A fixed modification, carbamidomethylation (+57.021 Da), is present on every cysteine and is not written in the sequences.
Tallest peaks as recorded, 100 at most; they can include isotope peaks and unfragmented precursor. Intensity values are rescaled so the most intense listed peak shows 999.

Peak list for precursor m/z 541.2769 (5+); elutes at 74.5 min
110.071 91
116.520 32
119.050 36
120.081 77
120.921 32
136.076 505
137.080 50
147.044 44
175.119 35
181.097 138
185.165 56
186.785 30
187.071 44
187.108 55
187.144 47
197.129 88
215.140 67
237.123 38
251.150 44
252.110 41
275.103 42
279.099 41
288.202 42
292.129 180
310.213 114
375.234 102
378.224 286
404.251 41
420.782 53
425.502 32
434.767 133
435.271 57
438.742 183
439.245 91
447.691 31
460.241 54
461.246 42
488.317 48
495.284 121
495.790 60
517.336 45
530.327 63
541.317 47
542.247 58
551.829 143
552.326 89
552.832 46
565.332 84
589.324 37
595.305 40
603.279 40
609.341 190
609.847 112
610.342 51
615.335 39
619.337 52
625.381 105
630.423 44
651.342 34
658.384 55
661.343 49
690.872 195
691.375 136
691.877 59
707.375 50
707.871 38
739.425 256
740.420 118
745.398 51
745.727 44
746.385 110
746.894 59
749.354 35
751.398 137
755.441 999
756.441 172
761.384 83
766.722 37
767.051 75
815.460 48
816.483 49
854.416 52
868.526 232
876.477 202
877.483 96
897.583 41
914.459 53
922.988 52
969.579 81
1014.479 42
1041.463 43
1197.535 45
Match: YQLGM(ox)LHFSTQYDLLHNHLTVR, 0.99
Calculated monoisotopic mass: 2701.3435 Da
Precursor error: +1.7 ppm
Share of listed intensity explained: 41%
Bond coverage: 12 of 21
From protein: Synaptotagmin-17 (Syt17, Q62807)
Organism: Rattus norvegicus
Stretches of unproven order: Y1-Q2, G4-Q11, T20-V21
Marked peaks: 110.071 Imm-H, 120.081 Imm-F, 136.076 Imm-Y, 137.080 Imm-Y 13C, 175.119 y(1), 275.103 b(2)-NH3, 292.129 b(2), 375.234 y(3), 438.742 y(7)++, 439.245 y(7)++ 13C, 488.317 y(4), 495.284 y(8)++, 495.790 y(8)++ 13C, 551.829 y(9)++, 552.326 y(9)++ 13C, 552.832 y(9)++ 13C2, 609.341 y(10)++, 609.847 y(10)++ 13C, 625.381 y(5), 690.872 y(11)++, 691.375 y(11)++ 13C, 691.877 y(11)++ 13C2, 739.425 y(6), 746.385 y(12)-NH3++, 766.722 y(19)+++, 767.051 y(19)+++ 13C, 876.477 y(7), 877.483 y(7) 13C
Probably mixed in: LTLPQLEIR (2+, m/z 541.83): 215.140 b(2), 288.202 y(2), 530.327 y(4), 658.384 y(5), 755.441 y(6), 868.526 y(7)

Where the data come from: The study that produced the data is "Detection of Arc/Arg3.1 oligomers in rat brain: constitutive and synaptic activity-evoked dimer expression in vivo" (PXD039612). Sample species: Rattus norvegicus. Protein digestion was performed with trypsin. Instrument = Orbitrap Exploris 480; fragmentation = HCD.